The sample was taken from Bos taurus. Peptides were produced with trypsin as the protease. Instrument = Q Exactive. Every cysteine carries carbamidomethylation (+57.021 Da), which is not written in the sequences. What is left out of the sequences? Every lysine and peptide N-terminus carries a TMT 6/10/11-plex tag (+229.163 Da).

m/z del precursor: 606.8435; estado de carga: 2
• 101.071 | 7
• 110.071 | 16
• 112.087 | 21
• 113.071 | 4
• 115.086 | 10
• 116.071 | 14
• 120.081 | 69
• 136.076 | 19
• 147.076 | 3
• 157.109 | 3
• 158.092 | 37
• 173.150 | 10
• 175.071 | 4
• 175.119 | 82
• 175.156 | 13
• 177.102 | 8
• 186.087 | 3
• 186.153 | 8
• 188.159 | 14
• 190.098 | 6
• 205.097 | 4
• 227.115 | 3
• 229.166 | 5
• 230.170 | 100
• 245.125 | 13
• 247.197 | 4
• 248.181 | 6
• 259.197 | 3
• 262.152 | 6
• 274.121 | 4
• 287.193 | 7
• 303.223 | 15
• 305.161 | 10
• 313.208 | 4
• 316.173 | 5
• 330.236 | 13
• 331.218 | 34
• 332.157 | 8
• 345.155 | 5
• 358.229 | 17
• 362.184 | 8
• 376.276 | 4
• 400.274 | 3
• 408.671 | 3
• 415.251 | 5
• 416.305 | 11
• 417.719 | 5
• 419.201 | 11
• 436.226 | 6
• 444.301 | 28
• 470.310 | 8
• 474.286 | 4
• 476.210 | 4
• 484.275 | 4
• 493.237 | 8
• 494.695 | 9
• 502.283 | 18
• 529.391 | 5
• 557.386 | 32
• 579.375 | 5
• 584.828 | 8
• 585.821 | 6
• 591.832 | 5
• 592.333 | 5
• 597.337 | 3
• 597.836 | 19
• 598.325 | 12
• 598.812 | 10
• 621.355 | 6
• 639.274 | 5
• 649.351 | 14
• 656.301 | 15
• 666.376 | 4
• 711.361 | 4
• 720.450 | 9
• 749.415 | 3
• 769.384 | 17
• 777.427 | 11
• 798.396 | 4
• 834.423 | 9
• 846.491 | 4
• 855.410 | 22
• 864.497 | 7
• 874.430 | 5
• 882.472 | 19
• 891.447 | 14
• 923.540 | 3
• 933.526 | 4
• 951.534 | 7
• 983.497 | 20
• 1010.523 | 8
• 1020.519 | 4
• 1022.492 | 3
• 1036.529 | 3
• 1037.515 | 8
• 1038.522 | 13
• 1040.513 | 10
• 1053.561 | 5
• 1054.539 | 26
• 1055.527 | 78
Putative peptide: TIIYGSSSR (prob. 0.99)
PTMs: only the fixed ones
Formula: C50[13C]4H90N13[15N]O17
Backbone bonds with an ion: 7 of 8
Stretches of unproven order: G5-S6
Fragment matches:
m/z 112.087: imm R-NH3
m/z 136.076: imm Y
m/z 157.109: y1-H2O
m/z 158.092: y1-NH3
m/z 175.119: y1
m/z 230.170: intact tag
m/z 245.125: y2-NH3
m/z 262.152: y2
m/z 303.223: a1
m/z 331.218: b1
m/z 332.157: y3-NH3
m/z 416.305: a2
m/z 444.301: b2
m/z 476.210: y5-NH3
m/z 493.237: y5
m/z 529.391: a3
m/z 557.386: b3
m/z 597.836: precursor-H2O 2+
m/z 598.325: precursor-NH3 2+
m/z 639.274: y6-NH3
m/z 656.301: y6
m/z 720.450: b4
m/z 769.384: y7
m/z 846.491: b6-H2O
m/z 864.497: b6
m/z 882.472: y8
m/z 923.540: a7
m/z 933.526: b7-H2O
m/z 951.534: b7